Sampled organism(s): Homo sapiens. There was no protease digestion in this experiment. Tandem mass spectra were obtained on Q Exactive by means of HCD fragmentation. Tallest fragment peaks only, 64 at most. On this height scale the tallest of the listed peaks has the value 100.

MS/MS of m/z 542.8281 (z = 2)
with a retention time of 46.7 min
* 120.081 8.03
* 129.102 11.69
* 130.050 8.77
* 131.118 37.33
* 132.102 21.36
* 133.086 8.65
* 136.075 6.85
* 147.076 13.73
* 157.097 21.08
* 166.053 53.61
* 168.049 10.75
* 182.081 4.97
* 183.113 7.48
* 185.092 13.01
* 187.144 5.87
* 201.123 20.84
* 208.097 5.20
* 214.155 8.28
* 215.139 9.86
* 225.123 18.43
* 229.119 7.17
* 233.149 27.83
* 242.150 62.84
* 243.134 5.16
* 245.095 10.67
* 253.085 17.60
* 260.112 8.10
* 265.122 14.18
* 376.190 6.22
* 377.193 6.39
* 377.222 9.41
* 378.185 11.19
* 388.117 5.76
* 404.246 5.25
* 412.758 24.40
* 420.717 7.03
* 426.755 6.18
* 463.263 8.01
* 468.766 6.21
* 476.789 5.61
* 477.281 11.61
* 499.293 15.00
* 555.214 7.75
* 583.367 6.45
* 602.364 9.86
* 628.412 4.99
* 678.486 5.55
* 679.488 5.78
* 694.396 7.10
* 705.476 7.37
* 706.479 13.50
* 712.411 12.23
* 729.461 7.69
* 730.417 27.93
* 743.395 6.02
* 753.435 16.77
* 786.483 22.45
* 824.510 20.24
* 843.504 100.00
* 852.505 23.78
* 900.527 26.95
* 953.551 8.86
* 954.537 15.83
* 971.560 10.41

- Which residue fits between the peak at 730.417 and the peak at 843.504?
  Subtraction gives 113.087, which matches the residue mass of leucine or isoleucine (L/I) (113.084).

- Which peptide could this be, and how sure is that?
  {"LQIQRNVTL": "almost certain"}

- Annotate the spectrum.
  843.50 is y7; 242.15 is b2; 730.42 is y6; 233.15 is y2; 852.51 is b7; 132.10 is y1; 201.12 is int VT; 824.51 is a7; 225.12 is b2-NH3; 753.44 is b6; 954.54 is y8-NH3; 712.41 is y6-H2O; 477.28 is b8²⁺; 971.56 is y8; 215.14 is y2-H2O; 602.36 is y5; 377.22 is b6²⁺; 953.55 is b8; 214.16 is a2; 183.11 is int VT-H2O; 468.77 is b8-NH3²⁺; 426.76 is b7²⁺

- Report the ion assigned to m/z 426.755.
  For m/z 426.755, the assignment is b7²⁺: the first 7 residues (LQIQRNV), charge 2+.

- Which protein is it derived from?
  Insulin-induced gene 2 protein (INSIG2, Q9Y5U4), residues 49 to 57; the same sequence is also encoded elsewhere (other genes: 1).

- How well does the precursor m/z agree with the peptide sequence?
  Calc. m/z 542.8273, error +1.5 ppm.

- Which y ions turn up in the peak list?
  y1, y2, y5, y6, y7 and y8.